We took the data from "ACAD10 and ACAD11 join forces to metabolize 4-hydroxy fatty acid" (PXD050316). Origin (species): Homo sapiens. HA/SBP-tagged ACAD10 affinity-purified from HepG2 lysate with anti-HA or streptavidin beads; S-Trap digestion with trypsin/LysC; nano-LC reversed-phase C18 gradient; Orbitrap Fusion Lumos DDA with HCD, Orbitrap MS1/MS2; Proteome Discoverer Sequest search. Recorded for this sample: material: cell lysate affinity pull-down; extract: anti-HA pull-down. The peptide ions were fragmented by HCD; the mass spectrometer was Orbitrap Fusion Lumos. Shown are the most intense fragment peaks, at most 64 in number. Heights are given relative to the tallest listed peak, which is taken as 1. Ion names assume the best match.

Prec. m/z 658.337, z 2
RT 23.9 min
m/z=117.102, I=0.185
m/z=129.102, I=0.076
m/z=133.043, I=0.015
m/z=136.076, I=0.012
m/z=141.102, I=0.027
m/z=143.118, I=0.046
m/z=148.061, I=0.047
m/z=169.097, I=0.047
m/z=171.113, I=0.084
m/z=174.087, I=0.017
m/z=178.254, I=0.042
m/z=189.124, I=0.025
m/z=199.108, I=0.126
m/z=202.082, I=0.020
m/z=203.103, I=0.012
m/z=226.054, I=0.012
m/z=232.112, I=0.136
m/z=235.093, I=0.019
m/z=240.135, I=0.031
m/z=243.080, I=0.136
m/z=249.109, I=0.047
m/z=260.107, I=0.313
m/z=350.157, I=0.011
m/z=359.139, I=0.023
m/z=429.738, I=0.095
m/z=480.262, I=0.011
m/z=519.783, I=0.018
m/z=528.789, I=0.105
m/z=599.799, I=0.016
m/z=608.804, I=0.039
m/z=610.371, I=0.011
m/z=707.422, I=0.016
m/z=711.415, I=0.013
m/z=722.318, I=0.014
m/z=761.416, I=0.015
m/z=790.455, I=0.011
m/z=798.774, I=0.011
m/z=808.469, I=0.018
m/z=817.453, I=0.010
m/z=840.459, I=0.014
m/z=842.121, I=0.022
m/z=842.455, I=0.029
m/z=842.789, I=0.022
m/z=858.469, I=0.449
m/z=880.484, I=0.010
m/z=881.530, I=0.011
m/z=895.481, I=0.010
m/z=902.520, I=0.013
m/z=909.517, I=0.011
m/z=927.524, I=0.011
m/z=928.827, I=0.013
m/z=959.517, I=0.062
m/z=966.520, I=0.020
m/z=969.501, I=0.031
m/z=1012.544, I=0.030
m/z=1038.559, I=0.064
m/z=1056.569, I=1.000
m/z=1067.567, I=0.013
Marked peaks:
* 133.043 = Imm-C(cam)
* 141.102 = int. PA-CO
* 148.061 = y1
* 169.097 = int. PA
* 171.113 = int. PT-CO
* 199.108 = int. PT
* 203.103 = int. TT
* 232.112 = a2
* 249.109 = y2
* 260.107 = b2
* 350.157 = y3
* 359.139 = int. C[Carbamidomethyl]PT
* 429.738 = y8^2
* 480.262 = y9^2
* 519.783 = y10-H2O^2
* 528.789 = y10^2
* 599.799 = y11-H2O^2
* 608.804 = y11^2
* 610.371 = int. PARLAT
* 761.416 = y7
* 840.459 = y8-H2O
* 858.469 = y8
* 895.481 = b8
* 959.517 = y9
* 966.520 = b9
* 1038.559 = y10-H2O
* 1056.569 = y10
* 1067.567 = b10
Rank 1: VC[Carbamidomethyl]PTPARLATTE (0.99)
Chemical formula: C55H94N16O19S
Intensity explained: 76%
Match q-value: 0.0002
Species: Homo sapiens
Precursor neutral mass: 1314.659 Da